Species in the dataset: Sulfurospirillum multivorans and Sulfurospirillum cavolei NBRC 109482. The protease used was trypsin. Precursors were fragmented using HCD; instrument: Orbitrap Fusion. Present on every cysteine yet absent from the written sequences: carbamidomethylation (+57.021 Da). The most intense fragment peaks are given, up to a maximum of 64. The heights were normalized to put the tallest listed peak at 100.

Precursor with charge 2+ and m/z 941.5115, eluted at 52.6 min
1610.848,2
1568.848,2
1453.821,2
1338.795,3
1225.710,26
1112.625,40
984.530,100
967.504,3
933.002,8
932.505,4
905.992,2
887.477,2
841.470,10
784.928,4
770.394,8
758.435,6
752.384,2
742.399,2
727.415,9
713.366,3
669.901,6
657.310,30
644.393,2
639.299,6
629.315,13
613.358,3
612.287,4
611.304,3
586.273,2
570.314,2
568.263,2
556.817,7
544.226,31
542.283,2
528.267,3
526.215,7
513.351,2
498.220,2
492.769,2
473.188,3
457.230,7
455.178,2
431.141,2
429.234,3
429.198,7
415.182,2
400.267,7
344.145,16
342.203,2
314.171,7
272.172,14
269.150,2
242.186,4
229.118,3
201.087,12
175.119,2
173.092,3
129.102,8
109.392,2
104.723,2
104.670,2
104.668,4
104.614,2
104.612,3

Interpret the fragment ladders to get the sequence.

The precursor sits at m/z 941.5115 with charge 2+, so the neutral mass is 1881.008 Da.

y ladder, starting at 19.018 for water plus a proton, read from the C-terminus:
y1 175.119: +156.101 = R
y2 272.172: +97.053 = P
y3 400.267: +128.095 = K
y4 513.351: +113.084 = L/I
y5 644.393: +131.042 = M
y6 758.435: +114.042 = N
y7 887.477: +129.042 = E
y8 984.530: +97.053 = P
y9 1112.625: +128.095 = K
y10 1225.710: +113.085 = L/I
y11 1338.795: +113.085 = L/I
y12 1453.821: +115.026 = D
y13 1568.848: +115.027 = D
How far from the last y ion to MH+? 313.17 = a gap, left open

The b ladder begins at 1.007 (a proton) and is read from the N-terminus:
b2 201.087: +200.080 = a gap (could be A + E, in either order)
b3 314.171: +113.084 = L/I
b4 429.198: +115.027 = D
b5 544.226: +115.028 = D
b6 657.310: +113.084 = L/I
b7 770.394: +113.084 = L/I
b(n) 1610.848: +840.454 = a gap, left open
End of the b ladder to MH+ - H2O: 253.16 = a gap (could be P + R, in either order)

Combined: <200.080>LDDLLKPENMLKPR. These steps give only the mass of each gap. Read L as L or I.

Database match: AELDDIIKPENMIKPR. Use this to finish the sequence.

AE accounts for the 200.080 gap (calc. 200.080).
Its calculated mass is 1881.003 Da, and the precursor gives 1881.008.

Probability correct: 0.99
Labelled peaks: 173.092 -> a2 | 175.119 -> y1 | 201.087 -> b2 | 229.118 -> int(LD) | 242.186 -> int(IK) | 272.172 -> y2 | 314.171 -> b3 | 342.203 -> int(DII) | 344.145 -> int(LDD) | 400.267 -> y3 | 429.198 -> b4 | 457.230 -> int(LDDI) | 473.188 -> int(ELDD) | 492.769 -> y8^2 | 513.351 -> y4 | 526.215 -> b5-H2O | 544.226 -> b5 | 556.817 -> y9^2 | 611.304 -> b11-NH3^2 | 613.358 -> y10^2 | 629.315 -> a6 | 639.299 -> b6-H2O | 644.393 -> y5 | 657.310 -> b6 | 669.901 -> y11^2 | 713.366 -> int(PENMIK) | 727.415 -> y12^2 | 742.399 -> a7 | 752.384 -> b7-H2O | 758.435 -> y6 | 770.394 -> b7 | 784.928 -> y13^2 | 841.470 -> y14^2 | 887.477 -> y7 | 905.992 -> y15^2 | 932.505 -> precursor-H2O^2 | 933.002 -> precursor-NH3^2 | 967.504 -> y8-NH3 | 984.530 -> y8 | 1112.625 -> y9 | 1225.710 -> y10 | 1338.795 -> y11 | 1453.821 -> y12 | 1568.848 -> y13 | 1610.848 -> b14